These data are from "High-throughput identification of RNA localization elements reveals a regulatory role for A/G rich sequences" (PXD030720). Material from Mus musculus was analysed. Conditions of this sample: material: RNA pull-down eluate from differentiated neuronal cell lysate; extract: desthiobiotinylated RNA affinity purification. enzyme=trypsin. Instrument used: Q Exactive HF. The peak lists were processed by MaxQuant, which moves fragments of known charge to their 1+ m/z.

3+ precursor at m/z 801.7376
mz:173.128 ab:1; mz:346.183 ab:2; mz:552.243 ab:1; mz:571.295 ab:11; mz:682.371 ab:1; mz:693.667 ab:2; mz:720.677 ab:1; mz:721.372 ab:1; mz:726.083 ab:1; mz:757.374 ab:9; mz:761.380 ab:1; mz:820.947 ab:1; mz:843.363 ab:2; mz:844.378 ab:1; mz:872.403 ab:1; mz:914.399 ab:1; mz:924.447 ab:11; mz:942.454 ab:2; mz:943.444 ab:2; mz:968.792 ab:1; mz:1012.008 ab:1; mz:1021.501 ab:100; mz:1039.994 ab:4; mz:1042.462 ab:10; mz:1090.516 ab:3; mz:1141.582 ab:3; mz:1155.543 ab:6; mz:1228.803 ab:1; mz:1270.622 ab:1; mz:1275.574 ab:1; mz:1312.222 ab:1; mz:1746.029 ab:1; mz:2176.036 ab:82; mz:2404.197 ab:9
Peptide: KVPPQNDSFGAQLPPMHQQQR
Conf.: high, 90%
Other contenders: -
Modifications: none
Elemental formula: C104H163N33O31S
Precursor mass error: -0.2 ppm
Matched intensity: 72%
Bond coverage: 4 of 20
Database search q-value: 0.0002
Protein match: Far upstream element-binding protein 1 (Fubp1, Q3TUE1)
Location: 73-93
Observed mass: 2402.191 Da
Residues whose order the peaks leave open: K1-V2, P4-L13, P15-R21
What each peak is: y7 (924.447); y8 (1021.501); y18²⁺ (1039.994); y18³⁺ (693.667); y19 (2176.036); internal-PPQND (552.243)